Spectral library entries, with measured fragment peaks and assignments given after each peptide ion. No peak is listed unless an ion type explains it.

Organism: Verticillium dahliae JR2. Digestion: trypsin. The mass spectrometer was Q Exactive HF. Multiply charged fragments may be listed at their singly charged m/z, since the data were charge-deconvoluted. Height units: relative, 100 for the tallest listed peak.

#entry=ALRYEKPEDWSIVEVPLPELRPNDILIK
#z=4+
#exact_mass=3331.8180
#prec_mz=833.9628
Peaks
1. 229.118 -> 11 "int(VE)"
2. 260.197 -> 16 "y2"
3. 274.119 -> 4 "int(WS)"
4. 328.185 -> 4 "int(VEV)"
5. 341.229 -> 7 "b3"
6. 342.129 -> 17 "int(PED)"
7. 373.281 -> 5 "y3"
8. 486.365 -> 13 "y4"
9. 528.207 -> 4 "int(PEDW)"
10. 633.336 -> 20 "b5"
11. 761.432 -> 22 "b6"
12. 987.527 -> 15 "b8"
13. 1081.678 -> 9 "y9"
14. 1084.537 -> 8 "b9-H2O"
15. 1102.553 -> 30 "b9"
16. 1260.639 -> 15 "a10"
17. 1270.619 -> 5 "b10-H2O"
18. 1288.632 -> 13 "b10"
19. 1307.770 -> 41 "y11"
20. 1347.663 -> 5 "a11"
21. 1375.662 -> 15 "b11"
22. 1460.752 -> 16 "a12"
23. 1470.730 -> 8 "b12-H2O"
24. 1488.747 -> 17 "b12"
25. 1517.906 -> 100 "y13"
26. 1569.793 -> 4 "b13-H2O"
27. 1587.812 -> 12 "b13"
28. 1616.980 -> 22 "y14"
29. 1698.839 -> 5 "b14-H2O"
30. 1716.860 -> 19 "b14"
31. 1746.018 -> 30 "y15"
32. 1797.908 -> 3 "b15-H2O"
33. 1815.927 -> 17 "b15"
34. 1845.086 -> 40 "y16"
35. 1894.985 -> 4 "b16-H2O"
36. 1958.173 -> 13 "y17"
37. 2045.200 -> 11 "y18"
38. 2231.264 -> 4 "y19"
Conf.: 0.99

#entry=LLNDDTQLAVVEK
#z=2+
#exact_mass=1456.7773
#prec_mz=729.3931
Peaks
1. 199.180 -> 100 "a2"
2. 227.176 -> 33 "b2"
3. 258.144 -> 14 "y2-H2O"
4. 270.181 -> 30 "int(AVV)"
5. 276.154 -> 18 "y2"
6. 341.218 -> 87 "b3"
7. 375.224 -> 41 "y3"
8. 474.290 -> 23 "y4"
9. 545.325 -> 31 "y5"
10. 658.410 -> 24 "y6"
11. 786.470 -> 10 "y7"
12. 887.529 -> 19 "y8"
13. 1002.532 -> 17 "y9"
14. 1117.575 -> 25 "y10"
15. 1231.620 -> 67 "y11"
Conf.: 0.99

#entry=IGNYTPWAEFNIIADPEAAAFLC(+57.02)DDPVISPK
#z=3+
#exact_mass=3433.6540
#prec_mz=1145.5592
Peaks
1. 244.165 -> 32 "y2"
2. 284.139 -> 4 "int(PW)"
3. 285.155 -> 5 "b3"
4. 298.140 -> 50 "int(PEA)"
5. 310.213 -> 4 "int(PVI)"
6. 331.197 -> 100 "y3"
7. 342.130 -> 9 "int(DPE)"
8. 355.178 -> 6 "int(PWA)"
9. 369.177 -> 18 "int(PEAA)"
10. 391.093 -> 6 "int(C(+57.02)DD)"
11. 391.162 -> 3 "int(EFN)"
12. 397.243 -> 3 "int(PVIS)"
13. 413.166 -> 8 "int(ADPE)"
14. 440.214 -> 12 "int(PEAAA)"
15. 444.282 -> 14 "y4"
16. 504.174 -> 4 "int(LC(+57.02)DD)"
17. 531.257 -> 10 "b5-H2O"
18. 532.247 -> 7 "b5-NH3"
19. 549.268 -> 14 "b5"
20. 640.404 -> 72 "y6"
21. 745.332 -> 13 "int(PWAEFN)"
22. 755.436 -> 9 "y7"
23. 815.379 -> 6 "b7-NH3"
24. 870.455 -> 18 "y8"
25. 886.422 -> 8 "b8-NH3"
26. 903.427 -> 6 "b8"
27. 1030.485 -> 70 "y9"
28. 1143.569 -> 49 "y10"
29. 1290.638 -> 41 "y11"
30. 1293.592 -> 11 "b11"
31. 1361.670 -> 29 "y12"
32. 1389.643 -> 10 "b12-NH3"
33. 1406.665 -> 18 "b12"
34. 1432.714 -> 14 "y13"
35. 1503.734 -> 8 "y14"
36. 1519.743 -> 9 "b13"
37. 1705.839 -> 9 "b15"
38. 1729.839 -> 10 "y16"
Conf.: 0.99

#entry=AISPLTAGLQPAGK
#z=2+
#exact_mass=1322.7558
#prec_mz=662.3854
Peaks
1. 129.102 -> 6 "y1-H2O"
2. 147.113 -> 6 "y1"
3. 157.098 -> 9 "int(SP-CO)"
4. 157.134 -> 74 "a2"
5. 183.150 -> 46 "int(PL-CO)"
6. 185.092 -> 19 "int(SP)"
7. 185.129 -> 43 "b2"
8. 201.124 -> 5 "int(IS)"
9. 204.135 -> 11 "y2"
10. 211.144 -> 31 "int(PL)"
11. 272.162 -> 8 "b3"
12. 275.171 -> 5 "y3"
13. 280.164 -> 5 "int(ISP-H2O)"
14. 294.183 -> 7 "int(PLT-H2O)"
15. 298.176 -> 6 "int(ISP)"
16. 312.192 -> 10 "int(PLT)"
17. 372.224 -> 100 "y4"
18. 670.390 -> 38 "y7"
19. 741.425 -> 31 "y8"
20. 842.473 -> 49 "y9"
21. 955.556 -> 5 "y10"
22. 1052.614 -> 22 "y11"
Conf.: 0.99

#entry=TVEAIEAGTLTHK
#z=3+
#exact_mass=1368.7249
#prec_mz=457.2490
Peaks
1. 101.072 -> 8 "int(AG-CO)"
2. 102.055 -> 6 "immonium E"
3. 110.072 -> 6 "immonium H"
4. 129.066 -> 1 "int(AG)"
5. 129.102 -> 10 "y1-H2O"
6. 130.086 -> 4 "y1-NH3"
7. 147.112 -> 5 "y1"
8. 157.134 -> 9 "int(AI-CO)"
9. 173.093 -> 9 "int(EA-CO)"
10. 173.129 -> 100 "a2"
11. 183.077 -> 7 "int(EA-H2O)"
12. 183.113 -> 2 "b2-H2O"
13. 185.128 -> 4 "int(AI)"
14. 187.145 -> 2 "int(TL-CO)"
15. 197.129 -> 1 "int(TL-H2O)"
16. 201.088 -> 20 "int(EA)"
17. 201.123 -> 20 "b2"
18. 215.139 -> 4 "int(TL)"
19. 229.118 -> 2 "int(VE)"
20. 239.113 -> 4 "int(TH)"
21. 243.134 -> 7 "int(IE)"
22. 266.161 -> 6 "y2-H2O"
23. 284.171 -> 9 "y2"
24. 296.160 -> 4 "int(EAI-H2O)"
25. 300.153 -> 2 "int(VEA)"
26. 314.170 -> 5 "int(EAI)"
27. 385.218 -> 6 "y3"
28. 401.205 -> 2 "b4"
29. 480.298 -> 1 "y4-H2O"
30. 498.304 -> 2 "y4"
31. 638.358 -> 2 "y6-H2O"
32. 656.375 -> 11 "y6"
33. 709.394 -> 1 "y7-H2O"
34. 727.407 -> 14 "y7"
35. 838.436 -> 7 "y8-H2O"
36. 856.449 -> 12 "y8"
37. 969.524 -> 2 "y9"
Conf.: 0.99

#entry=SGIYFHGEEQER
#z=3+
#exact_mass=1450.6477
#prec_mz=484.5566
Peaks
1. 102.055 -> 2 "immonium E"
2. 110.072 -> 56 "immonium H"
3. 112.087 -> 2 "immonium R-NH3"
4. 117.067 -> 22 "a2"
5. 120.081 -> 14 "immonium F"
6. 136.076 -> 49 "immonium Y"
7. 143.118 -> 18 "int(GI-CO)"
8. 145.061 -> 23 "b2"
9. 158.093 -> 2 "y1-NH3"
10. 171.113 -> 2 "int(GI)"
11. 175.119 -> 16 "y1"
12. 195.087 -> 7 "int(HG)"
13. 240.133 -> 3 "b3-H2O"
14. 249.160 -> 11 "int(IY-CO)"
15. 257.140 -> 10 "int(FH-CO)"
16. 277.155 -> 7 "int(IY)"
17. 283.144 -> 18 "int(YF-CO)"
18. 285.135 -> 21 "int(FH)"
19. 311.138 -> 3 "int(YF)"
20. 334.176 -> 4 "int(GIY)"
21. 432.221 -> 7 "y3"
22. 448.198 -> 12 "int(YFH)"
23. 516.231 -> 7 "y8 2+"
24. 561.262 -> 9 "y4"
25. 597.761 -> 4 "y9 2+"
26. 690.302 -> 6 "y5"
27. 747.327 -> 100 "y6"
28. 884.385 -> 79 "y7"
29. 1031.457 -> 6 "y8"
30. 1194.528 -> 2 "y9"
Conf.: 0.99